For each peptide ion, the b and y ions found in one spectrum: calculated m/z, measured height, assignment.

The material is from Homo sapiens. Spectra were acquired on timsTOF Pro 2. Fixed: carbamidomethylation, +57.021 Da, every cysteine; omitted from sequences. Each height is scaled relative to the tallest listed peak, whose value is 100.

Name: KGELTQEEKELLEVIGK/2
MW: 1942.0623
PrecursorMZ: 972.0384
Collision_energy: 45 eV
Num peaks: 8
416.287 100 y4
545.329 37 y5
657.357 46 b6
658.413 74 y6
786.399 60 b7
915.442 39 b8
1398.747 44 b12
1626.859 9 b14

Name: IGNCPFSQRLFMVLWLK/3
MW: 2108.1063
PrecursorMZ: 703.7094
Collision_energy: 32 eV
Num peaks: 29
260.197 15 y2
285.156 19 b3
445.186 29 b4
446.276 43 y3
530.753 22 b9(2+)
542.239 16 b5
559.360 28 y4
587.295 49 b10(2+)
603.365 26 y9(2+)
658.429 11 y5
667.394 16 y10(2+)
689.308 21 b6
710.910 16 y11(2+)
726.350 22 b12(2+)
775.884 11 b13(2+)
776.340 2 b7
784.445 22 y12(2+)
789.469 16 y6
832.426 29 b14(2+)
832.971 53 y13(2+)
904.398 9 b8
912.986 64 y14(2+)
925.466 15 b15(2+)
936.538 10 y7
970.008 10 y15(2+)
998.518 100 y16(2+)
1049.622 10 y8
1320.652 12 b11
1550.761 10 b13

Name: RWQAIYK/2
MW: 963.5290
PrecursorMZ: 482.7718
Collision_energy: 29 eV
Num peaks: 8
310.176 35 y2
471.246 28 b3
494.297 27 y4
542.283 84 b4
622.356 37 y5
655.367 100 b5
808.435 22 y6
818.431 46 b6

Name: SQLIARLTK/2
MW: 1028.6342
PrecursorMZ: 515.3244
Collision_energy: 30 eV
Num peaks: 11
216.098 42 b2
329.182 31 b3
442.266 26 b4
513.303 12 b5
517.346 33 y4
588.383 56 y5
669.404 16 b6
701.467 90 y6
782.488 12 b7
814.551 100 y7
883.536 19 b8

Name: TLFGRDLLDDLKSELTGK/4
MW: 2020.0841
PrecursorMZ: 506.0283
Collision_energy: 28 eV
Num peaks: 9
305.182 59 y3
381.721 63 y7(2+)
495.777 100 y9(2+)
547.309 42 y5
634.341 32 y6
723.888 49 y13(2+)
762.436 36 y7
990.547 75 y9
1105.573 27 y10

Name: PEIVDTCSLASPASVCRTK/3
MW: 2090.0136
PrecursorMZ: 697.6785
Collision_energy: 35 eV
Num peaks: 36
227.103 23 b2
340.187 15 b3
375.700 14 y6(2+)
404.262 13 y3
411.219 14 y7(2+)
439.255 25 b4
459.745 38 y8(2+)
503.261 38 y9(2+)
538.779 15 y10(2+)
554.282 9 b5
564.292 10 y4
595.322 17 y11(2+)
638.838 15 y12(2+)
655.330 13 b6
663.361 16 y5
718.853 15 y13(2+)
750.393 11 y6
769.377 14 y14(2+)
815.360 11 b7
821.430 31 y7
826.890 46 y15(2+)
876.424 33 y16(2+)
902.392 15 b8
918.483 100 y8
932.966 36 y17(2+)
972.961 7 b18(2+)
997.488 21 y18(2+)
1005.515 48 y9
1015.477 10 b9
1076.552 17 y10
1086.514 5 b10
1173.546 4 b11
1189.636 9 y11
1276.668 4 y12
1436.698 10 y13
1537.746 6 y14

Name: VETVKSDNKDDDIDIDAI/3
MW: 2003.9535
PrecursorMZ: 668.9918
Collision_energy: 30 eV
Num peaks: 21
318.166 69 y3
431.250 54 y4
546.277 36 y5
557.329 36 b5
616.294 46 b11(2+)
644.361 22 b6
673.807 85 b12(2+)
681.307 60 y12(2+)
730.349 62 b13(2+)
759.388 34 b7
787.863 100 b14(2+)
788.870 70 y14(2+)
844.405 79 b15(2+)
873.431 17 b8
888.929 45 y16(2+)
901.918 50 b16(2+)
937.437 32 b17(2+)
1116.553 37 b10
1231.580 24 b11
1459.691 25 b13
1574.718 12 b14

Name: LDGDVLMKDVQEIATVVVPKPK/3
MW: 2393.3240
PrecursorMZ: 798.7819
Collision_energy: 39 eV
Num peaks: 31
244.166 30 y2
401.167 30 b4
469.313 37 y4
500.235 100 b5
568.382 27 y5
613.319 42 b6
667.450 10 y6
672.329 69 b12(2+)
728.871 60 b13(2+)
744.360 19 b7
764.390 36 b14(2+)
766.519 53 y7
814.914 59 b15(2+)
825.993 38 y15(2+)
864.448 26 b16(2+)
867.566 56 y8
872.455 14 b8
891.513 32 y16(2+)
913.982 68 b17(2+)
938.603 43 y9
948.055 51 y17(2+)
987.482 11 b9
997.590 29 y18(2+)
1051.687 28 y10
1083.614 29 y20(2+)
1086.550 54 b10
1141.127 24 y21(2+)
1180.730 35 y11
1214.609 28 b11
1343.651 39 b12
1527.772 26 b14

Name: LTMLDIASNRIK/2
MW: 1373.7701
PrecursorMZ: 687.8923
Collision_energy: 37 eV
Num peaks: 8
530.341 20 y4
687.375 35 b6
688.410 100 y6
801.494 25 y7
916.521 33 y8
959.487 41 b9
1029.605 36 y9
1160.646 23 y10